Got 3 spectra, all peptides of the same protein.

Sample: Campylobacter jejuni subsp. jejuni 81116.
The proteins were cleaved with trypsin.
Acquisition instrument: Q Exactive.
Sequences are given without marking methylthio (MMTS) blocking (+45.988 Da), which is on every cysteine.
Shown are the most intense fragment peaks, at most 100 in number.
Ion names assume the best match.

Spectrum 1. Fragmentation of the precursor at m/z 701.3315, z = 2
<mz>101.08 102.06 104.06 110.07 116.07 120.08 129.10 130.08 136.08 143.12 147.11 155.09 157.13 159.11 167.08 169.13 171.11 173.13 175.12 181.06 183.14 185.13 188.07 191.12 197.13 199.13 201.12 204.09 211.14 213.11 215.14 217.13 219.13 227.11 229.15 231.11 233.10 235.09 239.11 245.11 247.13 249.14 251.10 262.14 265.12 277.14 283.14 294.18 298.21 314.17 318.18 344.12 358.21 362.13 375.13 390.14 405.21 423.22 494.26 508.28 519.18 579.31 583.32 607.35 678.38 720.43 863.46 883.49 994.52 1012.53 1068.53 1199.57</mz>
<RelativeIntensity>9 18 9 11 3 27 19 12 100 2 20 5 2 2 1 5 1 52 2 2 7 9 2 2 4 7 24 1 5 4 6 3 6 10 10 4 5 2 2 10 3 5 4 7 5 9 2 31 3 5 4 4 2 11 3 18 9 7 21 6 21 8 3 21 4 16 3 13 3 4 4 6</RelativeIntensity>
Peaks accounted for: y3 +EFK (423.22), y4 +A (494.26), y5 +L (607.35), y6 +L (720.43), y7 +Y (883.49), y8 +E (1012.53), b4 (519.18), y1-H2O (129.10), y3-H2O (405.21), y8-H2O (994.52), a3 (362.13), internal-LLA (298.21), internal-LAE (314.17), imm. E (102.06), imm. F (120.08), imm. Y (136.08)
Proposed peptide: (pyro)-QDYEYLLAEFK - 99%
Probable second peptide in the scan: TVMENFVAFVDK (2+), giving y4 (508.28), y5 (579.31), y6 (678.38), y9 (1068.53)

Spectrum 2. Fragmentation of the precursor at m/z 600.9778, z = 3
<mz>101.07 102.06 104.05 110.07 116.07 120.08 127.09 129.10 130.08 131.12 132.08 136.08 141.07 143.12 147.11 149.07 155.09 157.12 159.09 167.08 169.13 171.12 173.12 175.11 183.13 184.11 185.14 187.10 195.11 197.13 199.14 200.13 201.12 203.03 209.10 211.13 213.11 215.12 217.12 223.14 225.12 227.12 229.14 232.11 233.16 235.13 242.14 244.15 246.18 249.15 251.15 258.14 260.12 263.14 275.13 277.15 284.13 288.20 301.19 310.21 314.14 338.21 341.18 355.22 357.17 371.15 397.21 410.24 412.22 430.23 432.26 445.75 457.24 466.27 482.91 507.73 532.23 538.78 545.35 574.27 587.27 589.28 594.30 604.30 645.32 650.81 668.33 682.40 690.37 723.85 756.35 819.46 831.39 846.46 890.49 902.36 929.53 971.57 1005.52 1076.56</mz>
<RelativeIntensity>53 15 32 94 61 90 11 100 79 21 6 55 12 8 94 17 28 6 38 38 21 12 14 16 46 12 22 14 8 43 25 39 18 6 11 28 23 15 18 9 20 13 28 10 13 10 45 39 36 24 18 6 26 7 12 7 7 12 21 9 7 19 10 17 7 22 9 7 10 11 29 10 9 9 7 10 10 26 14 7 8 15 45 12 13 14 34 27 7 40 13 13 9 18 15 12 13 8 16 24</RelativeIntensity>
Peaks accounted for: y2 +VK (246.18), y3 +W (432.26), y4 +L (545.35), y5 +H (682.40), y6 +H (819.46), y6++ (410.24), y7 +A (890.49), y7++ (445.75), y8 +D (1005.52), y9 +A (1076.56), y9++ (538.78), y11++ +MQ (668.33), b3 +(pyro)-QLL (338.21), b4 +Q (466.27), y10-NH3++ (594.30), y12-NH3++ (723.85), a2 (197.13), a3 (310.21), imm. M (104.05), imm. H (110.07), imm. W (159.09)
Proposed peptide: (pyro)-QLLQMQADAHHLWVK - 99%

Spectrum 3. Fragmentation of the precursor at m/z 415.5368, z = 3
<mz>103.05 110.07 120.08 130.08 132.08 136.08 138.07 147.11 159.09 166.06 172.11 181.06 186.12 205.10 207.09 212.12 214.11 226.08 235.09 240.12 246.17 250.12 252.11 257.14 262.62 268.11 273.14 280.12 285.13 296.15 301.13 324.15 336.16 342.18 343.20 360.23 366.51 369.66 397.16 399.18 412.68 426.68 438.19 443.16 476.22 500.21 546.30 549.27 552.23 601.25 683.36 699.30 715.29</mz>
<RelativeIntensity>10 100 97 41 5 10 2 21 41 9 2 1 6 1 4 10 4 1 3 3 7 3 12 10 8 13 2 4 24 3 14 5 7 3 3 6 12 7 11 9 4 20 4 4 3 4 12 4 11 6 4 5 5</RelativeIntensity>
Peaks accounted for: y1 +K (147.11), y3 +NV (360.23), y4 +W (546.30), y5 +H (683.36), y5++ (342.18), y8++ +HNY (549.27), y8+++ (366.51), b2 +FH (285.13), b3 +N (399.18), b5 +YH (699.30), b7++ +WN (500.21), y3-NH3 (343.20), a2 (257.14), internal-HN (252.11), internal-YH-CO (273.14), internal-HW-CO (296.15), internal-YH (301.13), internal-HW (324.15), internal-HWN (438.19), internal-HNYH (552.23), internal-NYHW (601.25), imm. H (110.07), imm. F (120.08), imm. Y (136.08), imm. W (159.09)
Proposed peptide: FHNYHWNVK - 99%

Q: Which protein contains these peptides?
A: DNA protection during starvation protein (dps, Q0P891).

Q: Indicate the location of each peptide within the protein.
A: QLLQMQADAHHLWVK (6-20), FHNYHWNVK (21-29), QDYEYLLAEFK (97-107).

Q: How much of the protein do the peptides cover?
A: The sequence coverage is 35 of 149 residues, equal to 23%.